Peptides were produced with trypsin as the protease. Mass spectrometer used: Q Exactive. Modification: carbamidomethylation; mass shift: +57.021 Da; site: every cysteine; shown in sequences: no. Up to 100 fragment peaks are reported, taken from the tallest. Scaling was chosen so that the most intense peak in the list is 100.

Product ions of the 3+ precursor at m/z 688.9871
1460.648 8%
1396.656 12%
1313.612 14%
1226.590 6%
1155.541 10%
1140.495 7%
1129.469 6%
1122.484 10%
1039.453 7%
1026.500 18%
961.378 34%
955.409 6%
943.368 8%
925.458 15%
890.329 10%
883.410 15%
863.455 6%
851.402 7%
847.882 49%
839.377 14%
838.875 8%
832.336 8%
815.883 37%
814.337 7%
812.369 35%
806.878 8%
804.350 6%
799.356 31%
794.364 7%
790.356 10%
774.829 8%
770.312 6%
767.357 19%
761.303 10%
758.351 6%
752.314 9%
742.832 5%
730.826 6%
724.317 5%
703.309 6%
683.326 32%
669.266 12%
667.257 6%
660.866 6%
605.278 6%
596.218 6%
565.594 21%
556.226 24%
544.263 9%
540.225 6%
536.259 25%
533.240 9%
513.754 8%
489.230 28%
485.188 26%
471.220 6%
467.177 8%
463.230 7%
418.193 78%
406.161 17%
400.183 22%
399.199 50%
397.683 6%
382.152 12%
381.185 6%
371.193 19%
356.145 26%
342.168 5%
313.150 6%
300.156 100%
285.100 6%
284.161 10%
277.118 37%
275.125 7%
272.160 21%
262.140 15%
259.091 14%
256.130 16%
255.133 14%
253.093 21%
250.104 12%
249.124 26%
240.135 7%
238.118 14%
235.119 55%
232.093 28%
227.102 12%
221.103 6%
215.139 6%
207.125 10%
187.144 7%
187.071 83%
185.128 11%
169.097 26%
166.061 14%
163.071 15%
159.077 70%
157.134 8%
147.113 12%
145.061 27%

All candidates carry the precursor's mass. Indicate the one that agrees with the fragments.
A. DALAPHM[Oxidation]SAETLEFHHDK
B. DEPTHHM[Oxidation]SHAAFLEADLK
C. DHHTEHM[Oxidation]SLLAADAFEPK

Option: A; peptide: DALAPHM[Oxidation]SAETLEFHHDK.

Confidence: 0.99
Identified fragments:
y1: 147.11
internal AL-CO: 157.13
a2: 159.08
internal AP: 169.10
internal AL: 185.13
b2: 187.07
internal TL-CO: 187.14
internal PH-CO: 207.13
internal TL: 215.14
internal PH: 235.12
internal HD: 253.09
y2: 262.14
a3: 272.16
internal HH: 275.13
internal HM[Oxidation]: 285.10
b3: 300.16
y5++: 342.17
b4: 371.19
y3-H2O: 381.19
internal PHM[Oxidation]: 382.15
y6-H2O++: 397.68
y3: 399.20
y7++: 463.23
y8++: 513.75
y4: 536.26
internal PHM[Oxidation]SA: 540.23
y10-NH3++: 605.28
internal PHM[Oxidation]SAE: 669.27
y5: 683.33
y12++: 730.83
y13-CH4SO++: 767.36
y13-H2O++: 790.36
y6-H2O: 794.36
y13++: 799.36
y6: 812.37
y14-CH4SO++: 815.88
y14-H2O++: 838.88
b8: 839.38
y14++: 847.88
y15-CH4SO++: 851.40
y15++: 883.41
y7: 925.46
y8: 1026.50
b10: 1039.45
b11-H2O: 1122.48
b11: 1140.50
y9: 1155.54
y10: 1226.59
y11: 1313.61
y12-CH4SO: 1396.66
y12: 1460.65
Probable co-eluting peptide: FEEPEEEAPASGS (2+, m/z 689.79): y2 163.07, y3 250.10, b2 277.12, b3 406.16, y5 418.19, y6 489.23, b6 761.30, b8 961.38, b10 1129.47